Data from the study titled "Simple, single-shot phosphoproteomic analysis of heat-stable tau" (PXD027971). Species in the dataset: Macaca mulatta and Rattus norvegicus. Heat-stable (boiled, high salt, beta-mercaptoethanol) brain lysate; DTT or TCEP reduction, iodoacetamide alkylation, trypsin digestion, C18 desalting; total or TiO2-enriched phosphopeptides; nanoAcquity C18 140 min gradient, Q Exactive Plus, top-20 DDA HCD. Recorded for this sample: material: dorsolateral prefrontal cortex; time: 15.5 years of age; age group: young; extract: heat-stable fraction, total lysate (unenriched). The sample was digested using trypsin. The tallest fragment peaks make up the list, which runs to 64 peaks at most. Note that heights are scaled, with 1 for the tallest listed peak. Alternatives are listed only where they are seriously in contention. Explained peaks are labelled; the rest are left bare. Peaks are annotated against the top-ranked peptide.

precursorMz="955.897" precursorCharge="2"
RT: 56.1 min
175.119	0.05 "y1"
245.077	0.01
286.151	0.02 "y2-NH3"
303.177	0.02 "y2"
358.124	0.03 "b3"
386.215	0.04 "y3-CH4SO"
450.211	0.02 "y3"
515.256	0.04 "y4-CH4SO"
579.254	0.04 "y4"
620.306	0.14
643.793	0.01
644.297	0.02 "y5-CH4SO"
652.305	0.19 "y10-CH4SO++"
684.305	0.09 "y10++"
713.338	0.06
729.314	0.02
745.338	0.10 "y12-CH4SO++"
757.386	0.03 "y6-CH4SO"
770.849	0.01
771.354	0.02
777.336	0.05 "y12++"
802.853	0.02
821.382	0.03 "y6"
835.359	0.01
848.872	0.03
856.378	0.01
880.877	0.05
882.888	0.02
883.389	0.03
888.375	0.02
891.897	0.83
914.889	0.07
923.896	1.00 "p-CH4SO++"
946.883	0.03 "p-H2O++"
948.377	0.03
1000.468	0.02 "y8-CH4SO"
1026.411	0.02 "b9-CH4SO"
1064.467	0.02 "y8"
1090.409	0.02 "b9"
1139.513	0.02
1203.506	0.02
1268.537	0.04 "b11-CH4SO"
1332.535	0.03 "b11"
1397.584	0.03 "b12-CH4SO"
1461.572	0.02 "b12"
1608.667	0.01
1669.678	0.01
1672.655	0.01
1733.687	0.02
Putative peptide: [Acetyl]-AEDADM[Oxidation]RNELEEM[Oxidation]QR
Estimated confidence: 90%
Competing matches: none
Elemental formula: C73H119N23O33S2
Monoisotopic mass: 1909.7782 Da
Precursor neutral mass: 1909.779 Da